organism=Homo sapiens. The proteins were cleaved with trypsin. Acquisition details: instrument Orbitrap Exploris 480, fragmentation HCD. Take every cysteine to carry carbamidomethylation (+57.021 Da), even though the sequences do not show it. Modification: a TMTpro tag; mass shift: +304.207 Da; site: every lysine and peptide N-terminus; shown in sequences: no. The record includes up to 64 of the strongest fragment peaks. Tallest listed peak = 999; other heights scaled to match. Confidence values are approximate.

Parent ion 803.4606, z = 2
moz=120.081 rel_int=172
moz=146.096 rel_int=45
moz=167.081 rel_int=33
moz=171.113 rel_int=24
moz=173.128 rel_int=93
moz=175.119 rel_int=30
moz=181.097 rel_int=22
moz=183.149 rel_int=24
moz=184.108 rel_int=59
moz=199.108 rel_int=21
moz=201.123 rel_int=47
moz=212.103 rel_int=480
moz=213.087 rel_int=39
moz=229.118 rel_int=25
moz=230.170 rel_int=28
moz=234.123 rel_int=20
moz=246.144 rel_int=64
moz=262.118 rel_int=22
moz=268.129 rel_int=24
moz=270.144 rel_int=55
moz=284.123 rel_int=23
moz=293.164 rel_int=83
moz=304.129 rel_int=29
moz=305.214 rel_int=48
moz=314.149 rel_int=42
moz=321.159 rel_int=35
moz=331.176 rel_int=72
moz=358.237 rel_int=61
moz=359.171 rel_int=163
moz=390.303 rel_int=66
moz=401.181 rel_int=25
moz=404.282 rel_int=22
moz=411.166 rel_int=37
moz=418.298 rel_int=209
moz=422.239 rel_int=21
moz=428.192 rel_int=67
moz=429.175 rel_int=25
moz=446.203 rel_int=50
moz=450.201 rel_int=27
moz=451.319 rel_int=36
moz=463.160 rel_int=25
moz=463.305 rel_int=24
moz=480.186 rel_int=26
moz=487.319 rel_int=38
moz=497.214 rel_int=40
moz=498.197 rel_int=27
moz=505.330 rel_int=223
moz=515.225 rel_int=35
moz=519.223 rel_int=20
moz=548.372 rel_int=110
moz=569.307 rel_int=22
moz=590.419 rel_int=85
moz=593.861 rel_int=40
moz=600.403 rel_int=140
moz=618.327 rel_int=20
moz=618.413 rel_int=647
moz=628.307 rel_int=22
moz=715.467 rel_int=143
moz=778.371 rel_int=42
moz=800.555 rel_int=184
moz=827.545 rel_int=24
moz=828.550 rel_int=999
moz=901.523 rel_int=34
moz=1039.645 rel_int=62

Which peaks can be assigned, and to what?
246.144 is y2, 778.371 is y7, 418.298 is b1, 505.330 is b2, 618.413 is b3, 715.467 is b4, 828.550 is b5, 1039.645 is b7, 229.118 is y2-NH3, 487.319 is b2-H2O, 600.403 is b3-H2O, 390.303 is a1, 590.419 is a3, 800.555 is a5, 173.128 is internal SL-CO, 184.108 is internal PN-CO, 201.123 is internal SL, 212.103 is internal PN, 234.123 is internal NF-CO, 262.118 is internal NF, 359.171 is internal PNF, 422.239 is internal PLPN, 446.203 is internal PNFS, 569.307 is internal PLPNF, 120.081 is imm F, 305.214 is cleaved tag

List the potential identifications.
ISLPLPNFSSLN
Est. probability: 0.99

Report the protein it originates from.
Vimentin (VIM, P08670), residues 411 to 422.

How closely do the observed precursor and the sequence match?
By calculation the m/z is 803.4622, which means an error of -2.0 ppm.

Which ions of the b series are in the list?
b1, b2, b3, b4, b5 and b7.

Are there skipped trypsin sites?
No missed sites.